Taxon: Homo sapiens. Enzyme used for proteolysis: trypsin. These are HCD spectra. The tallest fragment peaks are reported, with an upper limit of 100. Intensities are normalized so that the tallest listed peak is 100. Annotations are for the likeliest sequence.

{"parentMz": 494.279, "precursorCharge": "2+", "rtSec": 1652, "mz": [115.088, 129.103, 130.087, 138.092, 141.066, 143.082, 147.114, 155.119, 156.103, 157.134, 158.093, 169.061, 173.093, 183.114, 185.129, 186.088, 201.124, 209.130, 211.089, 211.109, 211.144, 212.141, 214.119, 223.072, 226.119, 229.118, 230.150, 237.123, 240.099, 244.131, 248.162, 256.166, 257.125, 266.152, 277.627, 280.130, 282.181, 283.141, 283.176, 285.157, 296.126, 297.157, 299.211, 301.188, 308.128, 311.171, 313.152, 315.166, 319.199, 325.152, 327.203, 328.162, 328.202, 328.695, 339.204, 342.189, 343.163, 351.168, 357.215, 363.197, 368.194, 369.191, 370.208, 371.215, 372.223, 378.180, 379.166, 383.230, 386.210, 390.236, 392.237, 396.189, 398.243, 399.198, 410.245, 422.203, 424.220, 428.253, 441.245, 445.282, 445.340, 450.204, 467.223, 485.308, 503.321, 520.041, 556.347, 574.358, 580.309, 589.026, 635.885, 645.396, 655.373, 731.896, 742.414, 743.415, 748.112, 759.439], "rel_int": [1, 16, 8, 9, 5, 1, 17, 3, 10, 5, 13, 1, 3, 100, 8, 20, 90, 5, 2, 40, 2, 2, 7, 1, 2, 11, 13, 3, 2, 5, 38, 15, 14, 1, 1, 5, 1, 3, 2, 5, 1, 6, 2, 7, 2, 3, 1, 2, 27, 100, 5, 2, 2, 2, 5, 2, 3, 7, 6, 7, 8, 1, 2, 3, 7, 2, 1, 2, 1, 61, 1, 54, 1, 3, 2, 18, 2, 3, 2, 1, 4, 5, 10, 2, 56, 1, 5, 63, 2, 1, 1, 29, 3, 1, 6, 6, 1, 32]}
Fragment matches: 115.088 int AA-CO | 129.103 y1-H2O | 130.087 y1-NH3 | 143.082 int AA | 147.114 y1 | 157.134 int AI-CO | 158.093 int NA-CO | 173.093 int AT | 185.129 int AI | 186.088 int NA | 201.124 a2 | 211.109 b2-H2O | 214.119 int VN | 226.119 int AAT-H2O | 229.118 b2 | 230.150 y2-H2O | 244.131 int AAT | 248.162 y2 | 256.166 int AAI | 257.125 int NAA | 285.157 int VNA | 301.188 y3-H2O | 315.166 a3 | 319.199 y3 | 325.152 b3-H2O | 327.203 int AAIA | 343.163 b3 | 357.215 int IAAT | 370.208 int NAAI | 371.215 y8-H2O^2+ | 372.223 y4-H2O | 390.236 y4 | 396.189 b4-H2O | 467.223 b5-H2O | 485.308 y5-H2O | 503.321 y5 | 556.347 y6-H2O | 574.358 y6 | 580.309 b6-H2O | 645.396 y7 | 742.414 y8-NH3 | 759.439 y8
Rank 1: EVNAAIAATK
Reliability: almost certain
Modified residues: none
Theoretical neutral mass: 986.5397 Da
Backbone bonds with an ion: 8 of 9
Species: Homo sapiens
Measured neutral mass: 986.543 Da
Order not fixed by the main ion series: E1-V2